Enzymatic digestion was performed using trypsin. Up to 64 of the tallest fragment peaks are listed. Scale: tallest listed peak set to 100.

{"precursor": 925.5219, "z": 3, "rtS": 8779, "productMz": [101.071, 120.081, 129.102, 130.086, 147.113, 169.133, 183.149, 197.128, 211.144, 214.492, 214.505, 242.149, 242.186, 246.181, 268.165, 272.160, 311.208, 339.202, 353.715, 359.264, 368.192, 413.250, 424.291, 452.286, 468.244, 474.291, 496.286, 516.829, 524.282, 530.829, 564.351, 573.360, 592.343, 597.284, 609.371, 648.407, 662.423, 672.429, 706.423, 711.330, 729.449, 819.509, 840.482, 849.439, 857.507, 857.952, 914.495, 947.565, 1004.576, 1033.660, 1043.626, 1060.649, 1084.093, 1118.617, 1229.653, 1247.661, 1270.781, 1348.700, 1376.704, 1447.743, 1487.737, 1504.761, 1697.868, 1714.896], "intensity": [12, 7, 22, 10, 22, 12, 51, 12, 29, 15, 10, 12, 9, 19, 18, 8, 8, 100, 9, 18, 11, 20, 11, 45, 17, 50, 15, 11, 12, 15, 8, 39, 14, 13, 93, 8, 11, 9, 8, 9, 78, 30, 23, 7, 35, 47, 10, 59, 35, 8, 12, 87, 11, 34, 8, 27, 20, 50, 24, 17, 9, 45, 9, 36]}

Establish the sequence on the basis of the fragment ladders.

With a charge of 3+, the precursor at m/z 925.5219 amounts to 2773.544 Da as a neutral molecule.

y series, reading in from the C-terminus, initial value water plus a proton (19.018):
y1 147.113: +128.095 = K
y2 246.181: +99.068 = V
y3 359.264: +113.083 = L/I
y4 474.291: +115.027 = D
y5 573.360: +99.069 = V
y6 672.429: +99.069 = V
y7 729.449: +57.020 = G
y8 857.507: +128.058 = Q
y9 1004.576: +147.069 = F
y10 1118.617: +114.041 = N
y11 1247.661: +129.044 = E
y12 1376.704: +129.043 = E
y13 1447.743: +71.039 = A
y14 1504.761: +57.018 = G
y16 1714.896: +210.135 = possibly L/I + P (order not shown)
Step from the final y ion to the whole peptide (MH+): 1059.66 = a stretch of undetermined residues

Reading the b ions from the N-terminus, with a proton (1.007) as the start:
b2 242.186: +241.179 = possibly K + L/I (order not shown)
b4 413.250: +171.064 = possibly G + N (order not shown)
b6 609.371: +196.121 = possibly P + V (order not shown)
b7 706.423: +97.052 = P
b8 819.509: +113.086 = L/I
b9 947.565: +128.056 = Q
b10 1060.649: +113.084 = L/I
b12 1270.781: +210.132 = possibly L/I + P (order not shown)

These steps get as far as [gap 241.179][gap 171.064][gap 196.121]PLQL[gap 210.132]GAEENFQGVVDLVK, leaving the gaps open. L is written for L/I.

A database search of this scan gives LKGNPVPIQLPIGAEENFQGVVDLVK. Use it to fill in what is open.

LK accounts for the 241.179 gap (calc. 241.179).
GN accounts for the 171.064 gap (calc. 171.064).
PV accounts for the 196.121 gap (calc. 196.121).
PI accounts for the 210.132 gap (calc. 210.137).
Whole peptide: calculated 2773.538 Da, measured 2773.544.

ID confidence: 99%
Matched peaks: y1 147.11; y2 246.18; y3 359.26; y4 474.29; y5 573.36; y6 672.43; y7 729.45; y8 857.51; y9 1004.58; y10 1118.62; y11 1247.66; y12 1376.70; y13 1447.74; y14 1504.76; y16 1714.90; y16++ 857.95; y17++ 914.50; b2 242.19; b4 413.25; b6 609.37; b7 706.42; b7++ 353.72; b8 819.51; b9 947.57; b10 1060.65; b10++ 530.83; b12 1270.78; y1-H2O 129.10; y1-NH3 130.09; y8-NH3 840.48; y11-H2O 1229.65; y14-NH3 1487.74; y16-NH3 1697.87; y16-NH3++ 849.44; b6-NH3 592.34; b10-NH3 1043.63; int. PV-CO 169.13; int. PI-CO 183.15; int. PV 197.13; int. PI 211.14; int. IQ 242.15; int. PIG 268.17; int. PIQ 339.20; int. GNPV 368.19; int. PIQL 452.29; int. PIGAE 468.24; int. PIGAEE 597.28; int. PVPIQL 648.41; int. PIQLPI 662.42; immonium Q 101.07; immonium F 120.08